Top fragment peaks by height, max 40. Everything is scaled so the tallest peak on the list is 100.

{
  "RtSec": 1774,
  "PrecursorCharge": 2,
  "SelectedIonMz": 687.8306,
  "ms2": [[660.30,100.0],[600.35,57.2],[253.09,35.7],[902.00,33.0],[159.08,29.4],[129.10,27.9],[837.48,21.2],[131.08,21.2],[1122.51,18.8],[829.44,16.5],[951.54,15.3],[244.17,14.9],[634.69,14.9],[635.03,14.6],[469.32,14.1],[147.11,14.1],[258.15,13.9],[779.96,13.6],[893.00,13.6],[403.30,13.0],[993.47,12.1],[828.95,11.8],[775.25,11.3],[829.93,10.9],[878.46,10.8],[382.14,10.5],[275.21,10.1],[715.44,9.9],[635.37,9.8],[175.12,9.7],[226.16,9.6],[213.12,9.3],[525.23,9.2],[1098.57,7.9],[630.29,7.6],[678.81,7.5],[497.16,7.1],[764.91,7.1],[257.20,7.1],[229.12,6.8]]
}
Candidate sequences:
1) M[Oxidation]EEEEEIPKPK, 80%
Neutral mass: 1373.647 Da
Peaks accounted for:
129.10,y1-H2O+
244.17,y2+
469.32,y4+
147.11,y1+
775.25,b6-H2O+
226.16,y2-H2O+
1098.57,y9+
678.81,parent-H2O++

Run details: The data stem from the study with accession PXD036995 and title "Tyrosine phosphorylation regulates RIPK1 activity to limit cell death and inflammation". Sample organism: Homo sapiens. Sample details: strain: HEK293T; material: cells; genotype: overexpression of Flag-tagged human RIPK1; treatment: anti-Flag pull-down of Flag-RIPK1; extract: anti-Flag immunoprecipitate, in-gel tryptic digest. enzyme=trypsin. Instrument: Orbitrap Fusion (fragmentation by HCD).